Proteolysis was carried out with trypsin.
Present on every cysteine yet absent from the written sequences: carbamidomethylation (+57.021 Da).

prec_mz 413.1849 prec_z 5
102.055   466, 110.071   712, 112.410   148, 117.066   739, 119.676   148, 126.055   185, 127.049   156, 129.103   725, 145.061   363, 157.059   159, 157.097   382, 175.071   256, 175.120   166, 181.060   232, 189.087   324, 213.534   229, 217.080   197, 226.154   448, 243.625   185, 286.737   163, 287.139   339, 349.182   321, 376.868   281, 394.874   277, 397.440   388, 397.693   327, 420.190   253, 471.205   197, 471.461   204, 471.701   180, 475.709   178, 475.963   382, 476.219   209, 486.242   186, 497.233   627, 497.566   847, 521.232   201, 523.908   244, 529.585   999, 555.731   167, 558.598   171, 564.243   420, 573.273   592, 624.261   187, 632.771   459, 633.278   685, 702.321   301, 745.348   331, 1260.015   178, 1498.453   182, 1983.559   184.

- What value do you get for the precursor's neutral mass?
  2060.888 Da, the result of (m/z minus 1.00728) times 5.

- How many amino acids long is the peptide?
  The peptide is 19 residues long.

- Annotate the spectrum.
  175.120 is y1; 349.182 is y3; 486.242 is y4; 243.625 is y4++; 573.273 is y5; 287.139 is y5++; 702.321 is y6; 420.190 is y7++; 564.243 is y10++; 632.771 is y11++; 745.348 is y13++; 497.233 is y13+++; 529.585 is y14+++; 558.598 is y15+++; 145.061 is b2; 555.731 is y10-NH3++; 624.261 is y11-NH3++; 127.049 is b2-H2O; 117.066 is a2; 157.059 is internal SS-H2O; 175.071 is internal SS; 189.087 is internal SE-CO; 217.080 is internal SE; 226.154 is internal PK; 102.055 is immonium E; 110.071 is immonium H; 497.566 is y13+++ iso1; 633.278 is y11++ iso1

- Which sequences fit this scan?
  GSEDSPPKHSSNHESHSSR
Match probability: 99%
Other possibilities: none

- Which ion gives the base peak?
  The annotation at m/z 529.585 is y14+++, which stands for the last 14 residues (PPKHSSNHESHSSR), charge 3+.